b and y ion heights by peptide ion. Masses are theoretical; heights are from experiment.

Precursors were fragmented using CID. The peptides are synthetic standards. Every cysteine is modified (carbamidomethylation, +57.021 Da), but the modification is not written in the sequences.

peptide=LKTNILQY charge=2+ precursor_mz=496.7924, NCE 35
-----
811.504 = 100 "b7"
570.361 = 67 "b5"
683.445 = 58 "b6"
423.224 = 57 "y3"
182.081 = 50 "y1"
751.398 = 42 "y6"
242.186 = 40 "b2"
310.140 = 30 "y2"
406.255 = 29 "b7^2"
457.277 = 9 "b4"
536.308 = 8 "y4"
440.250 = 3 "y7^2"
879.493 = 3 "y7"
342.226 = 2 "b6^2"
343.234 = 2 "b3"
650.351 = 2 "y5"
-----

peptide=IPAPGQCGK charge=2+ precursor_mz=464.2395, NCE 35
-----
407.697 = 100 "y8^2"
646.298 = 45 "y6"
717.335 = 23 "y7"
323.652 = 13 "y6^2"
359.171 = 13 "y7^2"
211.144 = 10 "b2"
282.181 = 10 "b3"
814.388 = 7 "y8"
549.245 = 3 "y5"
-----

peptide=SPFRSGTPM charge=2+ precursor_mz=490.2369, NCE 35
-----
733.363 = 100 "b7"
247.111 = 82 "y2"
415.711 = 11 "b8^2"
446.721 = 5 "y8^2"
795.382 = 5 "y7"
348.159 = 4 "y3"
398.195 = 4 "y7^2"
632.315 = 4 "b6"
648.313 = 3 "y6"
185.092 = 2 "b2"
324.660 = 2 "y6^2"
332.160 = 2 "b3"
367.185 = 2 "b7^2"
-----

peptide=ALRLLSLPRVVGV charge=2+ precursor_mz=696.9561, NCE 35
-----
638.417 = 100 "b12^2"
1052.683 = 66 "y10"
767.514 = 62 "b7"
510.837 = 57 "b9^2"
826.515 = 56 "y8"
626.398 = 48 "y6"
939.599 = 46 "y9"
739.482 = 26 "y7"
529.346 = 23 "y5"
341.230 = 21 "b3"
661.438 = 18 "y12^2"
567.398 = 16 "b5"
609.906 = 16 "b11^2"
604.896 = 15 "y11^2"
560.372 = 11 "b10^2"
654.430 = 11 "b6"
454.314 = 5 "b4"
274.176 = 3 "y3"
327.719 = 3 "b6^2"
373.245 = 3 "y4"
432.787 = 3 "b8^2"
470.303 = 3 "y9^2"
864.567 = 3 "b8"
370.245 = 2 "y7^2"
1020.668 = 2 "b9"
-----

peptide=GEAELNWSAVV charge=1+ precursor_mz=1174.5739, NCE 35
-----
1057.495 = 100 "b10"
958.427 = 23 "b9"
800.357 = 12 "b7"
887.389 = 5 "b8"
614.278 = 3 "b6"
675.346 = 2 "y6"
788.430 = 1 "y7"
-----

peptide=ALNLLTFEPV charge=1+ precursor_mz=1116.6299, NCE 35
-----
902.498 = 100 "b8"
773.456 = 13 "b7"
999.551 = 5 "b9"
626.387 = 4 "b6"
525.340 = 3 "b5"
412.255 = 1 "b4"
592.298 = 1 "y5"
-----

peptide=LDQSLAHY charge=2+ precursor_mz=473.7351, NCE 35
-----
718.352 = 100 "y6"
590.293 = 93 "y5"
390.177 = 68 "y3"
229.118 = 56 "b2"
359.680 = 51 "y6^2"
503.261 = 36 "y4"
833.379 = 32 "y7"
357.177 = 27 "b3"
319.140 = 24 "y2"
765.389 = 20 "b7"
557.293 = 19 "b5"
383.198 = 17 "b7^2"
182.081 = 15 "y1"
444.209 = 12 "b4"
628.330 = 6 "b6"
417.193 = 5 "y7^2"
252.134 = 1 "y4^2"
-----